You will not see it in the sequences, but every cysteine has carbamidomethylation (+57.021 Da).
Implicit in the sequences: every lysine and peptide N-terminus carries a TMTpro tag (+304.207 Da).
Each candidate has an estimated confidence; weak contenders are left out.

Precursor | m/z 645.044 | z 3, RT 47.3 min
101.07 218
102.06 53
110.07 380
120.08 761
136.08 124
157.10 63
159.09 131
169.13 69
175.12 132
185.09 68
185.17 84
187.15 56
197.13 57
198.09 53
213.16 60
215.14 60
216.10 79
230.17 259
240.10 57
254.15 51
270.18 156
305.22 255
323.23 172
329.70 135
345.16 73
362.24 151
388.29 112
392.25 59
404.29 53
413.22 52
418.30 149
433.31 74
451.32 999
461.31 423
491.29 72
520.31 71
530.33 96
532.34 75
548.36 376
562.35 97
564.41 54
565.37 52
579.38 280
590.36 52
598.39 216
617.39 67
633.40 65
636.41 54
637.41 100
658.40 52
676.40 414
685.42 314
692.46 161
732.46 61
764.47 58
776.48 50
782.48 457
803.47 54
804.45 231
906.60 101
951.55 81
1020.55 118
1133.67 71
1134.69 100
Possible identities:
1) GVSQQFSLPSFK [very high, 99%]
Chemical formula: C77[13C]14H143N17[15N]4O24 | Explained intensity: 52% | Cleavages seen: 8 of 11 | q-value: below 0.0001 | Order not shown by the fragments: S3-Q4, F6-L8
Peaks accounted for:
451.32,y_1
120.08,Imm-F
782.48,y_4
461.31,b_2
676.40,b_4
685.42,y_3
305.22,intact tag
804.45,b_5
101.07,Imm-Q
598.39,y_2
362.24,b_1
1020.55,b_7-H2O
530.33,b_3-H2O
216.10,internal SQ
433.31,a_2
185.09,internal PS
157.10,internal PS-CO
764.47,y_4-H2O
198.09,internal SQ-H2O

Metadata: The sample was prepared from Mus musculus. Digestion protease: trypsin. Source instrument: Orbitrap Fusion Lumos.